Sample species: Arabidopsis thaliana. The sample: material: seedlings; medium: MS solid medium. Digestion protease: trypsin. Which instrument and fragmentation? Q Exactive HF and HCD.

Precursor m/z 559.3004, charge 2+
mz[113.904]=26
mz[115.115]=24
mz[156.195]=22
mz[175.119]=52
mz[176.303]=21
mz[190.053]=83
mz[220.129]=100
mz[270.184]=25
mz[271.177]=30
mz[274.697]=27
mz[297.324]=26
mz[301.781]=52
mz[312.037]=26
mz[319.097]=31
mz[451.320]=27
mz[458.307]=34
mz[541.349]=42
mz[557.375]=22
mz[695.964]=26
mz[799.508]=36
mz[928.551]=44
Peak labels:
| m/z | ion |
|---|---|
| 175.119 | y1 |
| 190.053 | b1 |
| 270.184 | int LVG |
| 271.177 | y2-NH3 |
| 319.097 | b2 |
| 458.307 | y4 |
| 557.375 | y5 |
| 799.508 | y7 |
| 928.551 | y8 |
Peptide: [Acetyl]-M[Oxidation]EELVGLLR
Conf.: 0.99
Monoisotopic mass: 1116.5849 Da
Backbone bonds with an ion: 5 of 8
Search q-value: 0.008
Neutral mass: 1116.586 Da
Order not shown by the fragments: E3-L4, G6-L8